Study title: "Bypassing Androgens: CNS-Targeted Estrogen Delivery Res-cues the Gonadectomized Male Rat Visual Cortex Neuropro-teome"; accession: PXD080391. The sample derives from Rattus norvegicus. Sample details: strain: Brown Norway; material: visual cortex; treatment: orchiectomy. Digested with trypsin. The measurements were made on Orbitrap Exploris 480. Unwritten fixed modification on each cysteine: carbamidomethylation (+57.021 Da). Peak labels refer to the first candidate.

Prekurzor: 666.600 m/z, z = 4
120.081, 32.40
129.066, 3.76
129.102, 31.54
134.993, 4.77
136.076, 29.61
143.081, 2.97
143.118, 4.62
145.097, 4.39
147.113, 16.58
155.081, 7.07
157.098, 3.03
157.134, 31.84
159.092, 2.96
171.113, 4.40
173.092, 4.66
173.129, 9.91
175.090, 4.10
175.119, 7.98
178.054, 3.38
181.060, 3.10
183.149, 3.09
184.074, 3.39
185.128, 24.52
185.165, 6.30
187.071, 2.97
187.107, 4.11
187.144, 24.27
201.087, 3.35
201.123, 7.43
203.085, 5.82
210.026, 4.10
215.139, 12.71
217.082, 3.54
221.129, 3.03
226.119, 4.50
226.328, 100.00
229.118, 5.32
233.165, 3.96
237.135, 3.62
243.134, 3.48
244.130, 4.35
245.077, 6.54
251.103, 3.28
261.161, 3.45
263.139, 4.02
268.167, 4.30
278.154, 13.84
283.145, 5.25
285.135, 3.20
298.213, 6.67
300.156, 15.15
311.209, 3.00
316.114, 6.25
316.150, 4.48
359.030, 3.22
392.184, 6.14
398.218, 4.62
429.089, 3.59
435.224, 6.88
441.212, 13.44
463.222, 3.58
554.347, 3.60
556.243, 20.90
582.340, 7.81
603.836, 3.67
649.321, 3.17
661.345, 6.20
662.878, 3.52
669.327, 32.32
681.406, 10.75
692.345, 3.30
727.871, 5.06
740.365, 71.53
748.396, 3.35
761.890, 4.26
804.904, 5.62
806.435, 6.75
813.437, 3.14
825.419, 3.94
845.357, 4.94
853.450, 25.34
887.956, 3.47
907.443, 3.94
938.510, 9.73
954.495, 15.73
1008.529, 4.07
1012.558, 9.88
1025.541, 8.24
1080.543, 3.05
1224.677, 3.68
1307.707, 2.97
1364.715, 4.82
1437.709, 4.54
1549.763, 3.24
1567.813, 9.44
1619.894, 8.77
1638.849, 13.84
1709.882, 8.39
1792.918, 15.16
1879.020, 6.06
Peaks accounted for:
* 147.113 = y1+
* 278.154 = y2+
* 441.212 = y3+
* 556.243 = y4+
* 669.327 = y5+
* 740.365 = y6+
* 853.450 = y7+
* 954.495 = y8+
* 1025.541 = y9+
* 185.128 = b2+
* 298.213 = b3+
* 582.340 = b5+
* 681.406 = b6+
* 938.510 = b8+
* 1224.677 = b11+
* 1567.813 = b14+
* 1638.849 = b15+
* 1709.882 = b16+
* 129.102 = y1-H2O+
* 603.836 = b11-H2O++
* 1792.918 = b17-H2O+
* 157.134 = a2+
* 554.347 = a5+
* 143.081 = int AA
* 145.097 = int AT-CO
* 155.081 = int AT-H2O
* 173.092 = int AT
* 173.129 = int TV-CO
* 187.144 = int TL-CO
* 201.087 = int EA
* 201.123 = int TV
* 215.139 = int TL
* 217.082 = int DE-CO
* 226.119 = int AAT-H2O
* 229.118 = int VE
* 233.165 = int LF-CO
* 237.135 = int HV
* 244.130 = int AAT
* 245.077 = int DE
* 261.161 = int LF
* 285.135 = int FH
* 300.156 = int ALD
* 316.114 = int DEA
* 316.150 = int TVD
* 392.184 = int LDY
* 398.218 = int LFH
* 463.222 = int ALDY
* 120.081 = imm F
* 136.076 = imm Y
ID: LALFHVEQGKTVDEAATLALDYMK
Reliability: very high
Alternative assignments: none close
Matched intensity: 66%
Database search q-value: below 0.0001
Protein: Isoaspartyl peptidase/L-asparaginase (Asrgl1, Q8VI04)
Position in protein: 256-279
Species: Rattus norvegicus
Order not fixed by the main ion series: L1-A2, F4-H5, E7-Q8, G9-T11, V12-E14